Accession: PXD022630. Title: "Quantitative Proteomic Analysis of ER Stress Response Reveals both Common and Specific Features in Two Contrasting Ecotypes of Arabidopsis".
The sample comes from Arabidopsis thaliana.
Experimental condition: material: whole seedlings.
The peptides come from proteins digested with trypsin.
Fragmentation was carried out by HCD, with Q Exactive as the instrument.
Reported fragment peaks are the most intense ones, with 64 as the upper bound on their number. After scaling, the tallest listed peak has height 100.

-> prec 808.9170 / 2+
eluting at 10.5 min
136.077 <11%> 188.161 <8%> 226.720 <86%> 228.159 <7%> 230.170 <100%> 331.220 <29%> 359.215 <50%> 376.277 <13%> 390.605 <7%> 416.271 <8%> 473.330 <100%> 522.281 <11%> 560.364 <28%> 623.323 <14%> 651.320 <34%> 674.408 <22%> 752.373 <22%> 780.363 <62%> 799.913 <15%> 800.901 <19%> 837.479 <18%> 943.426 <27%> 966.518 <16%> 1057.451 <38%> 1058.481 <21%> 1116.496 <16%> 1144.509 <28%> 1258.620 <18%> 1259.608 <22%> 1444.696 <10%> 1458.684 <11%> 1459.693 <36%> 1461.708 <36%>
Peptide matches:
1. [+229.1629]-EYEEYNSPK[+229.1629]	90%
Modified residues: a TMT 6/10/11-plex tag on the N-terminus and a TMT 6/10/11-plex tag on K9 | Formula: C67[13C]8H111N13[15N]2O24 | Monoisotopic mass: 1615.8135 Da | Error: +3.6 ppm | Explained intensity: 69% | Bonds covered: 8 of 8 | Observed mass: 1615.819 Da
Peak annotations:
136.077 <11%> [imm Y] 188.161 <8%> [none] 226.720 <86%> [none] 228.159 <7%> [none] 230.170 <100%> [intact tag] 331.220 <29%> [a_1] 359.215 <50%> [b_1] 376.277 <13%> [y_1] 390.605 <7%> [none] 416.271 <8%> [none] 473.330 <100%> [y_2] 522.281 <11%> [b_2] 560.364 <28%> [y_3] 623.323 <14%> [a_3] 651.320 <34%> [b_3] 674.408 <22%> [y_4] 752.373 <22%> [a_4] 780.363 <62%> [b_4] 799.913 <15%> [parent-H2O++] 800.901 <19%> [none] 837.479 <18%> [y_5] 943.426 <27%> [b_5] 966.518 <16%> [y_6] 1057.451 <38%> [none] 1058.481 <21%> [none] 1116.496 <16%> [a_7] 1144.509 <28%> [b_7] 1258.620 <18%> [y_8] 1259.608 <22%> [y_8 isotope] 1444.696 <10%> [none] 1458.684 <11%> [none] 1459.693 <36%> [none] 1461.708 <36%> [none]